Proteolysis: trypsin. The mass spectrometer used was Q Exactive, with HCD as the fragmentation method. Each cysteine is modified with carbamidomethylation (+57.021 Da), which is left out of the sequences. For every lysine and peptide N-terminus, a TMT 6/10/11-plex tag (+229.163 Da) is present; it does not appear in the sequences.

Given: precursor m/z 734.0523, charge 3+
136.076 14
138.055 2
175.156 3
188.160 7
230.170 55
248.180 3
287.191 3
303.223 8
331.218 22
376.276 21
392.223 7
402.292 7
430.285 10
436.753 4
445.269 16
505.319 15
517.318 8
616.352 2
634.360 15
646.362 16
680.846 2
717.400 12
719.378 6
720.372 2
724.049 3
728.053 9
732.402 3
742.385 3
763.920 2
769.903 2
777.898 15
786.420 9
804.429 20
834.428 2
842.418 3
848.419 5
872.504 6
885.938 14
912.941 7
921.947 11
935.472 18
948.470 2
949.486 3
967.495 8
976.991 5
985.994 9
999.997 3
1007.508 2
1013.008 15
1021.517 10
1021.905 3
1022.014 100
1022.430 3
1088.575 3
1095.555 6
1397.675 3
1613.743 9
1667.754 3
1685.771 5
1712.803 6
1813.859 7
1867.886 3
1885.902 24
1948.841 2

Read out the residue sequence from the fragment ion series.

The precursor ion at m/z 734.0523 carries charge 3+, so its neutral mass is 2199.135 Da.

y fragments, read from the C-terminus, starting with one water and one proton (19.018):
y1 376.276: +357.258 = K(+229.16)
y2 505.319: +129.043 = E
y3 634.360: +129.041 = E
Between the last y ion and the whole peptide (MH+): 1565.78 = a gap, left open

Start at 1.007 (a proton) and follow the b series from the N-terminus:
b1 331.218: +330.211 = T with the terminal +229.16
b2 430.285: +99.067 = V
b3 517.318: +87.033 = S
b4 646.362: +129.044 = E
b5 717.400: +71.038 = A
b6 804.429: +87.029 = S
b7 967.495: +163.066 = Y
b8 1095.555: +128.060 = Q

Across the two ladders, b 1095.555 to the complement of y 634.360: 471.23 = a gap, left open

Reading, N- to C-terminus: TVSEASYQ(471.23 Da)EEK (unresolved stretches are given as masses).

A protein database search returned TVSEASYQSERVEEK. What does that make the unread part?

The gap of 471.23 is SERV, calculated 471.244.
Total: 2199.142 Da calculated, 2199.135 Da from the precursor.

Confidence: very strong, 99%
Assignments: 376.276 [y1 +K], 505.319 [y2 +E], 634.360 [y3 +E], 445.269 [y5++ +RV], 742.385 [y10++], 777.898 [y11++ +A], 842.418 [y12++ +E], 885.938 [y13++ +S], 935.472 [y14++ +V], 331.218 [b1 +T], 430.285 [b2 +V], 517.318 [b3 +S], 646.362 [b4 +E], 717.400 [b5 +A], 804.429 [b6 +S], 967.495 [b7 +Y], 1095.555 [b8 +Q], 848.419 [b13++], 912.941 [b14++ +E], 616.352 [y3-H2O], 872.504 [y5-NH3], 436.753 [y5-NH3++], 1088.575 [y7-NH3], 786.420 [b6-H2O], 949.486 [b7-H2O], 303.223 [a1], 402.292 [a2], 728.053 [p-H2O+++], 136.076 [Imm-Y], 230.170 [whole tag]